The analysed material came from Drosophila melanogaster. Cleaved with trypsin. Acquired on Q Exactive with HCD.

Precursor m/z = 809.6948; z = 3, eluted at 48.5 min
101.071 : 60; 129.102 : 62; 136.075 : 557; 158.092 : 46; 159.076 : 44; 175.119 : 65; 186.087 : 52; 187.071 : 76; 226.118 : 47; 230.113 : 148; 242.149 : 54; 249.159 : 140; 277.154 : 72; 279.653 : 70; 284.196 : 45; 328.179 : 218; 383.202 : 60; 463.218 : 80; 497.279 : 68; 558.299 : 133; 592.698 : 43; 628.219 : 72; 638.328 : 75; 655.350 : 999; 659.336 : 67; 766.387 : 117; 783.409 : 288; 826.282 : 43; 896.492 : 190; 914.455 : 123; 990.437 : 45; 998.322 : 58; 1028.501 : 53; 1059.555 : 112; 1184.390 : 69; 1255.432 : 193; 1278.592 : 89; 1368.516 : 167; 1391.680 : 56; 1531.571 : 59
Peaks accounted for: {"imm(Q)": 101.071, "imm(Y)": 136.075, "y1-NH3": 158.092, "a2": 159.076, "y1": 175.119, "b2": 187.071, "int. QP": 226.118, "int. IQ": 242.149, "int. LY-CO": 249.159, "int. LY": 277.154, "y5²⁺": 279.653, "y6²⁺": 328.179, "y7-H2O²⁺": 383.202, "int. DALY": 463.218, "y5": 558.299, "b11²⁺": 592.698, "b12²⁺": 628.219, "y6-NH3": 638.328, "y6": 655.350, "y7-NH3": 766.387, "y7": 783.409, "b7": 826.282, "y8": 896.492, "b9": 998.322, "y9": 1059.555, "b11": 1184.390, "b12": 1255.432, "b13": 1368.516, "b14": 1531.571}
Hits:
- GEEDEHEGDADALYIQPPQASR (almost certain)
Matched intensity: 84%; Bonds covered: 11 of 21; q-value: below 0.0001; Source protein: Serine/threonine-protein kinase PITSLRE (Pitslre, Q9VPC0); Species: Drosophila melanogaster; Order not fixed by the main ion series: G1-E2, E3-E7, G8-D9, A10-D11, P18-S21